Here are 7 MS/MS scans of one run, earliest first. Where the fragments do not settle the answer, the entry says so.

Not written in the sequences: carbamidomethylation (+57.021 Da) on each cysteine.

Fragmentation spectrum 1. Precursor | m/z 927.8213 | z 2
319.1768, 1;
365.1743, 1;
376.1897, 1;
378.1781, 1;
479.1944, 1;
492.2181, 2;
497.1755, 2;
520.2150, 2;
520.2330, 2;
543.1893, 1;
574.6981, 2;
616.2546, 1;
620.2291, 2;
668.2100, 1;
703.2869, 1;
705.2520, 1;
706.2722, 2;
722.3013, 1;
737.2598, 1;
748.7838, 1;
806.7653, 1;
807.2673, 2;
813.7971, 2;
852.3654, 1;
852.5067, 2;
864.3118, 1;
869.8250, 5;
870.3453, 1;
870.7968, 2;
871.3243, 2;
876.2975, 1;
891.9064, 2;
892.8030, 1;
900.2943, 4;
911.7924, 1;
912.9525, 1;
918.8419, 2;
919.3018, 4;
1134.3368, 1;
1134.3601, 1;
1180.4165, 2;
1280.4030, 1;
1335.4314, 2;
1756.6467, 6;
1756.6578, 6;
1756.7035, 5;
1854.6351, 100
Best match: NQGGYGGSS[Phospho]SSS[Phospho]SYGSGR (prob. 5%); or NQGGYGGSS[Phospho]SSSS[Phospho]YGSGR (prob. 5%); or NQGGYGGSSS[Phospho]SS[Phospho]SYGSGR (prob. 5%); or NQGGYGGSS[Phospho]SS[Phospho]SSYGSGR (prob. 5%)
Same sequence; the site is what is uncertain.
What each peak is, assuming the first: 319.1768 (y3) | 376.1897 (y4) | 492.2181 (a5) | 520.2150 (b5) | 616.2546 (b7-H2O) | 668.2100 (y13++) | 703.2869 (b8-H2O) | 806.7653 (y16++) | 807.2673 (y16++ isotope) | 870.7968 (y17++) | 919.3018 (prec-NH3++) | 1134.3601 (y10) | 1180.4165 (y12-H3PO4) | 1335.4314 (y13) | 1854.6351 (prec)

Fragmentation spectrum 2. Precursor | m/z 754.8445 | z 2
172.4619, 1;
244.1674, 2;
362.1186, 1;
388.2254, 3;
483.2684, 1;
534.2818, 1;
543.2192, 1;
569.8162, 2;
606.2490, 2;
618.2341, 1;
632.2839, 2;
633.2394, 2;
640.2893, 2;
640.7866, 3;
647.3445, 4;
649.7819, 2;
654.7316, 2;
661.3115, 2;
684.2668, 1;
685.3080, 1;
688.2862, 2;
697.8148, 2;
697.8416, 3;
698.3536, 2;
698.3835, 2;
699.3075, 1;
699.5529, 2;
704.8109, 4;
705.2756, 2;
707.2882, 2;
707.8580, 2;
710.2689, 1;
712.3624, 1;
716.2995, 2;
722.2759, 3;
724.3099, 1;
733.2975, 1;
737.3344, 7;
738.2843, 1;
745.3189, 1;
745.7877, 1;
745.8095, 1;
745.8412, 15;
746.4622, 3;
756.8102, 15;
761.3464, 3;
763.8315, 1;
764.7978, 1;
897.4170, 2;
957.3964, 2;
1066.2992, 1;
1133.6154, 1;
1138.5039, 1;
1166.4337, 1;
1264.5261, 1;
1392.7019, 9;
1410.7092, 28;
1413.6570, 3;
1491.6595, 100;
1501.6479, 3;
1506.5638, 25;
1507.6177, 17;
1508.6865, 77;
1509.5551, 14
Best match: QTPRS[Phospho]PDSTANVR (prob. 90%)
Modifications: phosphorylation on S5
Calculated mass: 1507.6780 Da
Matched intensity: 26%
Backbone bonds with an ion: 4 of 12
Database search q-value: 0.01
What each peak is: 388.2254 (y3) | 483.2684 (b4) | 633.2394 (b5-NH3) | 640.2893 (y11++) | 640.7866 (y11++ isotope) | 647.3445 (y6) | 745.8412 (prec-H2O++) | 1508.6865 (prec)

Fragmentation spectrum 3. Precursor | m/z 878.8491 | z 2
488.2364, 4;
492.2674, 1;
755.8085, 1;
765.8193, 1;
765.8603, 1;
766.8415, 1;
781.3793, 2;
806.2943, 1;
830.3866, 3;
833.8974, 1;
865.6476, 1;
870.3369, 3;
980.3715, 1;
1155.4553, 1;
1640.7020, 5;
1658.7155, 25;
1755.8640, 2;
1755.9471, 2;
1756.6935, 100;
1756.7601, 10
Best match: RVS[Phospho]RS[Phospho]SFSSDPDEK (prob. 15%); or RVSRS[Phospho]S[Phospho]FSSDPDEK (prob. 10%); or RVS[Phospho]RSS[Phospho]FSSDPDEK (prob. 10%)
Same sequence; the site is what is uncertain.
What each peak is, assuming the first: 488.2364 (y4) | 870.3369 (prec-NH3++) | 980.3715 (b7) | 1756.6935 (prec)

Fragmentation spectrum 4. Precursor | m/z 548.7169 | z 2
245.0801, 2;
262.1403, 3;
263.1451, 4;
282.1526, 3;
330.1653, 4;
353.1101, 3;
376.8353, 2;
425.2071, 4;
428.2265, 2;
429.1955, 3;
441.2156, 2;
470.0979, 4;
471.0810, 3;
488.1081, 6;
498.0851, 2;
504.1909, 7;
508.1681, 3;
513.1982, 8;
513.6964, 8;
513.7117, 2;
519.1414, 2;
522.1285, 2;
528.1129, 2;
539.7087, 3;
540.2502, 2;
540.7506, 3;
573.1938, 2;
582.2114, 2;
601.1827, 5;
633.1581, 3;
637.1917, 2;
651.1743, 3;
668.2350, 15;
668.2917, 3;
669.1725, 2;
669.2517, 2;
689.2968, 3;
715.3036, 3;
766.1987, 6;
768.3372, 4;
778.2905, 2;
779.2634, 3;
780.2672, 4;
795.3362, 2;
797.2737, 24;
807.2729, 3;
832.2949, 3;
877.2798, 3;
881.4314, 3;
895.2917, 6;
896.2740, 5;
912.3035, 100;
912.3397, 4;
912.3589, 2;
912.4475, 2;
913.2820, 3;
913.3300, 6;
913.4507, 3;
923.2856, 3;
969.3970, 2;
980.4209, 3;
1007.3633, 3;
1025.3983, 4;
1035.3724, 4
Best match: ALDEY[Phospho]YDK (prob. 75%); or ALDEYY[Phospho]DK (prob. 20%)
Same sequence; the site is what is uncertain.
Source protein: V-type proton ATPase catalytic subunit A (ATP6V1A, P38606)
Protein's organism: Homo sapiens
What each peak is, assuming the first: 262.1403 (y2) | 425.2071 (y3) | 429.1955 (b4) | 470.0979 (int DEY[Phospho]-H2O) | 488.1081 (int DEY[Phospho]) | 504.1909 (y7-H2O++) | 513.1982 (y7++) | 513.6964 (y7++ isotope) | 522.1285 (int Y[Phospho]YD) | 539.7087 (prec-H2O++) | 651.1743 (int DEY[Phospho]Y) | 668.2350 (y4) | 779.2634 (y5-H2O) | 797.2737 (y5) | 895.2917 (y6-NH3) | 912.3035 (y6) | 1007.3633 (y7-H2O) | 1025.3983 (y7)

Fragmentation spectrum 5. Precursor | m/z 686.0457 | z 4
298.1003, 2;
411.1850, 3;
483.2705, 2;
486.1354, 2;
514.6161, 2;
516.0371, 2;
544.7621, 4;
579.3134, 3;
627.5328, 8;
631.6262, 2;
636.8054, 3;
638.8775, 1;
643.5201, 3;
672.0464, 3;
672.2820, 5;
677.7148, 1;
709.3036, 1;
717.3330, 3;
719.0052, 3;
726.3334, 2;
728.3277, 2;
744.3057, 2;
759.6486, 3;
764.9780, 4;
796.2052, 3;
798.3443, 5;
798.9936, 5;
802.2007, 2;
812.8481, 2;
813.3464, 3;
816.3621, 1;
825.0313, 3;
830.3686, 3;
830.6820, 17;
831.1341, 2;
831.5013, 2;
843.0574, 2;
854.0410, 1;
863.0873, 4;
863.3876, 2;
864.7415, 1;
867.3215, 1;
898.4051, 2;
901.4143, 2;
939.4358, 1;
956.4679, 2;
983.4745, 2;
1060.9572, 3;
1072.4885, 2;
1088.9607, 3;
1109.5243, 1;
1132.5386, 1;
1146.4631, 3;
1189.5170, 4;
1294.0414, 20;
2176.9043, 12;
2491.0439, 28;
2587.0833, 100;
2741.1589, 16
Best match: GPPPTDPYGRPPPY[Phospho]DRGDY[Phospho]GPPGR (prob. 35%); or GPPPTDPY[Phospho]GRPPPY[Phospho]DRGDYGPPGR (prob. 30%); or GPPPTDPY[Phospho]GRPPPYDRGDY[Phospho]GPPGR (prob. 20%)
Same sequence; the site is what is uncertain.
Source protein: Cleavage and polyadenylation specificity factor subunit 6 (CPSF6, Q16630)
Protein's organism: Homo sapiens
What each peak is, assuming the first: 411.1850 (int PPTD) | 483.2705 (y5) | 798.3443 (y20+++) | 830.6820 (y21+++) | 1088.9607 (y18++) | 1146.4631 (y19++) | 1294.0414 (y22++) | 2176.9043 (y18) | 2587.0833 (y22) | 2741.1589 (prec)

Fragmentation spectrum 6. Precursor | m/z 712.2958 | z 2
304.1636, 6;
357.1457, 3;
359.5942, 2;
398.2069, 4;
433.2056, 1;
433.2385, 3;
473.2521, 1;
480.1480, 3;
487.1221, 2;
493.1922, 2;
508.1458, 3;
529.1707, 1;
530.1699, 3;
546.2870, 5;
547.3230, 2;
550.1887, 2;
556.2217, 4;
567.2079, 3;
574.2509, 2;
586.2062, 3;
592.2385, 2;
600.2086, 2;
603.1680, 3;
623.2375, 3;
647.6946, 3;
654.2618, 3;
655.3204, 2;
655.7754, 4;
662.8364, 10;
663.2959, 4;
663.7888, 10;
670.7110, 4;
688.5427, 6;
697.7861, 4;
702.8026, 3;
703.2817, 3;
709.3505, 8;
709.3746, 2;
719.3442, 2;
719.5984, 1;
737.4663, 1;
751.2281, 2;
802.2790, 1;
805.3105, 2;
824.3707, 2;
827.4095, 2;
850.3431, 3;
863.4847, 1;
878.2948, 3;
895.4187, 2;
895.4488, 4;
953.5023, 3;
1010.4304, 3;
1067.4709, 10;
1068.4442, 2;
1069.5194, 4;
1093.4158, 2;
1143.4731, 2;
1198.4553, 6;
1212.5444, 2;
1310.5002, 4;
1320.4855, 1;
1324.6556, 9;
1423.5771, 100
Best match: LY[Phospho]GDADYLEER (prob. 99%)
Modifications: phosphorylation on Y2
Calculated mass: 1422.5704 Da
Matched intensity: 50%
Backbone bonds with an ion: 9 of 10
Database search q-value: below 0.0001
Source protein: CTP synthase 1 (CTPS1, P17812)
Protein's organism: Homo sapiens
What each peak is: 304.1636 (y2) | 433.2056 (y3) | 529.1707 (b4) | 546.2870 (y4) | 600.2086 (b5) | 663.2959 (prec-H3PO4++) | 703.2817 (prec-H2O++) | 709.3505 (y5) | 824.3707 (y6) | 878.2948 (b7) | 895.4187 (y7) | 1010.4304 (y8) | 1067.4709 (y9) | 1310.5002 (y10) | 1423.5771 (prec)

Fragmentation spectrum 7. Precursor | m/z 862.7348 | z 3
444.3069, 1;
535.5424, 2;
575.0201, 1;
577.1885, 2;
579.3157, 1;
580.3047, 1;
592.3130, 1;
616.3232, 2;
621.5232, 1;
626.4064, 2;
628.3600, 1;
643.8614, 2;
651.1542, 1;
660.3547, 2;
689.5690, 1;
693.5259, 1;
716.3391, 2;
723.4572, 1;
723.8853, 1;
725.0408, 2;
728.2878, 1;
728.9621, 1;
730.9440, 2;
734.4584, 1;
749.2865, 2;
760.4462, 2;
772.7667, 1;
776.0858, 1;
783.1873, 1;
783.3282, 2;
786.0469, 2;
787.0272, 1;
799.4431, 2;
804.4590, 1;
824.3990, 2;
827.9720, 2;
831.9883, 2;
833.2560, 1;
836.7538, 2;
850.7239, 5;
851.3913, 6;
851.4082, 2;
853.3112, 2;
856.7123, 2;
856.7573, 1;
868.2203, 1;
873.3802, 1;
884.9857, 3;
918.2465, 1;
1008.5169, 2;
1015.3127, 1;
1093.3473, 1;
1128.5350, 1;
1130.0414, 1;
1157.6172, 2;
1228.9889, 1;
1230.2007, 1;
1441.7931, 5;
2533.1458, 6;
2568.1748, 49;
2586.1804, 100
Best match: ETTY[Phospho]Y[Phospho]DVLGVKPNATQEELKK (prob. 30%); or ETT[Phospho]Y[Phospho]YDVLGVKPNATQEELKK (prob. 5%); or ETT[Phospho]YY[Phospho]DVLGVKPNATQEELKK (prob. 5%); or ET[Phospho]TY[Phospho]YDVLGVKPNATQEELKK (prob. 5%)
Same sequence; the site is what is uncertain.
What each peak is, assuming the first: 579.3157 (y10++) | 628.3600 (y5-H2O) | 856.7123 (prec-H2O+++) | 884.9857 (y16++) | 1157.6172 (y10) | 1441.7931 (y13) | 2586.1804 (prec)

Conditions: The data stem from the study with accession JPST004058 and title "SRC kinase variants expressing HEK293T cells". In terms of species, the sample is from Homo sapiens. Lysate digested with EasyPep Mini kit; phosphopeptides enriched with High-Select TiO2 kit; LC-MS/MS. Sample conditions: strain: HEK293T; material: cell lysate; extract: TiO2 phosphopeptide enrichment. Digest: trypsin.